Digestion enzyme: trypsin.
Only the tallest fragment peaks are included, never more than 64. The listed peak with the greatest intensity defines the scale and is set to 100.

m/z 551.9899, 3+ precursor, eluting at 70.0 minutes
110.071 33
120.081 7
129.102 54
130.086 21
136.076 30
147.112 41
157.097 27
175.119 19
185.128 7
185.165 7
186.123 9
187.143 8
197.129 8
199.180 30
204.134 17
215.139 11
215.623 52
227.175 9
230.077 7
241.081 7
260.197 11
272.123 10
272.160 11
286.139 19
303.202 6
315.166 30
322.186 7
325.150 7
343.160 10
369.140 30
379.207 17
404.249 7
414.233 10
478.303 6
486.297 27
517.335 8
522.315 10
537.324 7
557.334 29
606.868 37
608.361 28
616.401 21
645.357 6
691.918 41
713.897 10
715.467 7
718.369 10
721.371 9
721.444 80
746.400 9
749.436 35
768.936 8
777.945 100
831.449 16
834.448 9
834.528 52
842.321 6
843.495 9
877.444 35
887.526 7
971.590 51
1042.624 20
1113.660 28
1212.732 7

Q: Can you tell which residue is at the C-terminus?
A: Lysine (K).

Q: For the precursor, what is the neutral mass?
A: 1652.948 Da, from (m/z − 1.00728) × 3.

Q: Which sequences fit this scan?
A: VGDGLVAAHIIARPHK, 99%

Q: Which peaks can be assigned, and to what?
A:
immonium H	110.07
a2	129.10
y1-NH3	130.09
y1	147.11
b2	157.10
internal-IA	185.13
internal-II-CO	199.18
internal-II	227.18
internal-GDG	230.08
b3	272.12
internal-DGL	286.14
internal-AHI	322.19
internal-GDGL	343.16
internal-VAAH	379.21
y8^2+	486.30
y4	537.32
y10^2+	557.33
y11^2+	606.87
y5	608.36
y13^2+	691.92
y6	721.44
y14^2+	749.44
y15-H2O^2+	768.94
y15^2+	777.95
y7	834.53
y8	971.59
y9	1042.62
y10	1113.66
y11	1212.73

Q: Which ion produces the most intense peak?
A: At m/z 777.945 the ion is y15^2+, which denotes the last 15 residues (GDGLVAAHIIARPHK), charge 2+.

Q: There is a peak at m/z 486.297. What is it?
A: Peak at m/z 486.297, assigned y8^2+: the last 8 residues (HIIARPHK), charge 2+.

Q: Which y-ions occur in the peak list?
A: y1, y4, y5, y6, y7, y8, y9, y10, y11, y13, y14 and y15.